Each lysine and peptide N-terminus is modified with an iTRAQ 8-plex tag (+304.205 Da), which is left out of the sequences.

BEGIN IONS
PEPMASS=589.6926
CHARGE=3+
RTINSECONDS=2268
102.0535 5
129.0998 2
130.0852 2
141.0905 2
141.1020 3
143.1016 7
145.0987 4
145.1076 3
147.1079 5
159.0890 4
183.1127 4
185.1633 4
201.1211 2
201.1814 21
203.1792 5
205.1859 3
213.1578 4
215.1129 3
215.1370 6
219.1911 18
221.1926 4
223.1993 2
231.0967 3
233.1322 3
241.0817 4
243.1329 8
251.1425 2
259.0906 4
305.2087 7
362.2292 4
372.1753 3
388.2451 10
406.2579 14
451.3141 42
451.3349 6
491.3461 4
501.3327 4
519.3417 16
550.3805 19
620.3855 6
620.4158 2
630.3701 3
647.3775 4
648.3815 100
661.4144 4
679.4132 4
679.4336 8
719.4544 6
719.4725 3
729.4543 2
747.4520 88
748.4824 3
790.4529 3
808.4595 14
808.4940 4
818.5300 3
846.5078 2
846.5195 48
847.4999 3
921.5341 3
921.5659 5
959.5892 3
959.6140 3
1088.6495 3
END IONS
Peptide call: TLEVVIEEVK (very strong, 99%)
Modifications: only the fixed ones
Calculated monoisotopic mass: 1766.0651 Da
Share of listed intensity explained: 75%
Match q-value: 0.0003
Source protein: Xanthine phosphoribosyltransferase (TEU_03705, A0A097QSU8)
Location: 99-108
Species: Thermococcus eurythermalis
Residues whose order the peaks leave open: none
Interpreted peaks: 102.05 [imm(E)], 185.16 [internal-VI-CO], 213.16 [internal-VI], 215.14 [internal-LE-CO], 231.10 [internal-EE-CO], 241.08 [internal-EE-H2O], 243.13 [internal-LE], 259.09 [internal-EE], 305.21 [tag ion], 372.18 [internal-IEE], 406.26 [b1], 451.31 [y1], 491.35 [a2], 501.33 [b2-H2O], 519.34 [b2], 550.38 [y2], 620.39 [a3], 630.37 [b3-H2O], 648.38 [b3], 661.41 [y3-H2O], 679.43 [y3], 719.45 [a4], 729.45 [b4-H2O], 747.45 [b4], 790.45 [y4-H2O], 808.46 [y4], 818.53 [a5], 846.52 [b5], 921.57 [y5], 959.61 [b6], 1088.65 [b7]

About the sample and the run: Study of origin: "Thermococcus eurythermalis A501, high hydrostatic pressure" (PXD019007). The analysed material came from Thermococcus eurythermalis. Sample conditions: strain: A501; material: cells; medium: Thermococcales rich medium; genome: CP008887-CP008888. Proteolysis: trypsin. The spectra were recorded on TripleTOF 5600.